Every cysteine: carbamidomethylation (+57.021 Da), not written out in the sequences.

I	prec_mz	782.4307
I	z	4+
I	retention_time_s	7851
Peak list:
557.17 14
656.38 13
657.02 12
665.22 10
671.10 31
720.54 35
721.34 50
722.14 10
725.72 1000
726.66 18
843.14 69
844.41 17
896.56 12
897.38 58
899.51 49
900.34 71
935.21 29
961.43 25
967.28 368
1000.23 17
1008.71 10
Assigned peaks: y_11++ (671.10), y_12++ (720.54), y_14++ (843.14), y_15++ (899.51), y_25+++ (967.28)
Plausible peptides:
1. DIPLYANAEKTILNMVVEIPRWTQAKL - 0.90
Modified residues: none | Chemical formula: C143H232N36O40S | Calculated monoisotopic mass: 3125.6947 Da | Share of listed intensity explained: 29% | Bond coverage: 5 of 26 | Protein: Inorganic pyrophosphatase (ppa1, P19117) | Protein's organism: Schizosaccharomyces pombe | Order not fixed by the main ion series: D1-I2, P3-I12, N14-M15, V17-L27

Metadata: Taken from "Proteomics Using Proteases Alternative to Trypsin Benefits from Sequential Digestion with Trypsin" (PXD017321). organism=Schizosaccharomyces pombe OY26. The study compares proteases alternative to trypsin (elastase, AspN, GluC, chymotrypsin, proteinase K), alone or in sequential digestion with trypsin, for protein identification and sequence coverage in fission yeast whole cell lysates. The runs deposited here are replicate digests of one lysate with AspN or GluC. Sample details: strain: oy26; material: whole cell lysate; extract: in-gel digest with AspN. Proteins were digested with Asp-N. The peptide ions were fragmented by CID; the mass spectrometer was LTQ Orbitrap Elite. MS2 resolution: low (0.5 m/z tolerance).